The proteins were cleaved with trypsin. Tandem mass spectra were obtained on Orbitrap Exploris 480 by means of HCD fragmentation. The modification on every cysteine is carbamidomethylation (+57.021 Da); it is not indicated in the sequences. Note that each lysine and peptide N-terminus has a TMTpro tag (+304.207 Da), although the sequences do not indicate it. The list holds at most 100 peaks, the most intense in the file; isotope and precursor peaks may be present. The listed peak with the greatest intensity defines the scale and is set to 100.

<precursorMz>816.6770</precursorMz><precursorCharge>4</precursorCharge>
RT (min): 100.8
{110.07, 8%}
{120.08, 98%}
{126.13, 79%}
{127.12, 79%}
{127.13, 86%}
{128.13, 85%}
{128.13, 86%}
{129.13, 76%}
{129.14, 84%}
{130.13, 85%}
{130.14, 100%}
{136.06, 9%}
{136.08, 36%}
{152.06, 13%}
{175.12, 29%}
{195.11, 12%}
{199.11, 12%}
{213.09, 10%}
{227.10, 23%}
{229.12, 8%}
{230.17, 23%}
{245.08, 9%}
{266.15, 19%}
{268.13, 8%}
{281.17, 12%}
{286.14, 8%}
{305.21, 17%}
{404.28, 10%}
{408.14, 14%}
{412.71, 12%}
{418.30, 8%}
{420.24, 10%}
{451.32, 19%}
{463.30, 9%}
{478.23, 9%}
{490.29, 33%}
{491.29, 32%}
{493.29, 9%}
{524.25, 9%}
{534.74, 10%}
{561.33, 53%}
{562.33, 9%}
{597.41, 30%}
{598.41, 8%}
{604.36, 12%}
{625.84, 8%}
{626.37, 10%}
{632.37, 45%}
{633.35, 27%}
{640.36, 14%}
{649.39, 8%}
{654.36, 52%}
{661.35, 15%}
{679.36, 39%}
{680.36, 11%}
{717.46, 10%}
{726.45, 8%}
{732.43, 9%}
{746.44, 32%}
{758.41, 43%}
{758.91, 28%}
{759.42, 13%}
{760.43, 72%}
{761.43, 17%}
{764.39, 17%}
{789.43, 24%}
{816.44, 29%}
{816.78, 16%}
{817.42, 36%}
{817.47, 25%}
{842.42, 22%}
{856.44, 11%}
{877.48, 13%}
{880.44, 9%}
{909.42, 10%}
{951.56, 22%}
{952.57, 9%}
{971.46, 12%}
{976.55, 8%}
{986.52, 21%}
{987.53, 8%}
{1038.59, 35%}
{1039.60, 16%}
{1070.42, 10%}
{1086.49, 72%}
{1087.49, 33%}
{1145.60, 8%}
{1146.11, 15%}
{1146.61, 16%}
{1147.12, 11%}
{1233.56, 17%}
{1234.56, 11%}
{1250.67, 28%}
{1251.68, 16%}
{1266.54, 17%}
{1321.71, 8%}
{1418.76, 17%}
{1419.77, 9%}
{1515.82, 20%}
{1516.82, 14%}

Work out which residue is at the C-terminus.
R, arginine.

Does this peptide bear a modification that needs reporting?
No.

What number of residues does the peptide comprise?
Number of residues: 29.

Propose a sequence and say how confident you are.
GQAAQPEPSTGFTATPPAPDSPQEPLVLR
Certainty: 99%

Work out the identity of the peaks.
y1 175.12
y5 597.41
y6 726.45
y8 951.56
y9 1038.59
y11 1250.67
y11 2+ 625.84
y12 1321.71
y13 1418.76
y14 1515.82
y14 2+ 758.41
b2 490.29
b3 561.33
b4 632.37
b5 760.43
b7 986.52
a5 732.43
PPA internal 266.15
PST-H2O internal 268.13
PST internal 286.14
PPAPD internal 478.23
immonium F 120.08
intact tag 305.21
reporter 126.13
reporter 127.12
reporter 127.13
reporter 128.13
reporter 128.13
reporter 129.13
reporter 129.14
reporter 130.13
reporter 130.14
b3 13C 562.33
y5 13C 598.41
y14 2+ 13C 758.91
y14 2+ 13C2 759.42
b5 13C 761.43
y8 13C 952.57
b7 13C 987.53
y9 13C 1039.60
y11 13C 1251.68
y13 13C 1419.77
y14 13C 1516.82

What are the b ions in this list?
b2, b3, b4, b5 and b7.

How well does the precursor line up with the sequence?
m/z calculated: 816.6771. Resulting error: -0.2 ppm.

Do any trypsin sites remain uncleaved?
No site was missed.